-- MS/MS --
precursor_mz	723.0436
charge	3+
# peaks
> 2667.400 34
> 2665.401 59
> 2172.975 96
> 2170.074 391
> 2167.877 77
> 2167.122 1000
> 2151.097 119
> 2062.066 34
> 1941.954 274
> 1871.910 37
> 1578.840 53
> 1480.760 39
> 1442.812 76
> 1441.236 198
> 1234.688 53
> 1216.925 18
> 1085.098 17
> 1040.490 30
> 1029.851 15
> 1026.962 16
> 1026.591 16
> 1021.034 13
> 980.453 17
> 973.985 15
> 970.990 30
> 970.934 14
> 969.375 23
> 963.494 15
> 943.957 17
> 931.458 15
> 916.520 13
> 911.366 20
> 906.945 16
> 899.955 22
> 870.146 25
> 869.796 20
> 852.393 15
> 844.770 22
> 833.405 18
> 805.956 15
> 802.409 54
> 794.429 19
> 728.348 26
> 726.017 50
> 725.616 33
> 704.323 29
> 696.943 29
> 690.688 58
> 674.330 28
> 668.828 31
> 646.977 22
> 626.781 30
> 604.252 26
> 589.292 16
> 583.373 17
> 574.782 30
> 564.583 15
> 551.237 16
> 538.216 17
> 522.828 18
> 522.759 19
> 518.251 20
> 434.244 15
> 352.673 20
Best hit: IIAAK(hib)DHASIQMNVAEVDR
Certainty: 0.30
Other candidates: something unlisted 0.70
Neutral mass: 2166.109 Da
Assigned peaks: y4 (518.25), y5 (589.29), y7 (802.41), y15²⁺ (899.96), y17²⁺ (970.99), b5 (583.37), b11 (1234.69), b14 (1578.84), precursor (2167.12)

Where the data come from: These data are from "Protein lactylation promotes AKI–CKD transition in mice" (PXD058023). The material is from Mus musculus. Enzyme: trypsin. Mass spectrometer used: timsTOF Pro. Fragment peaks have been charge-reduced to 1+ wherever their charge could be determined.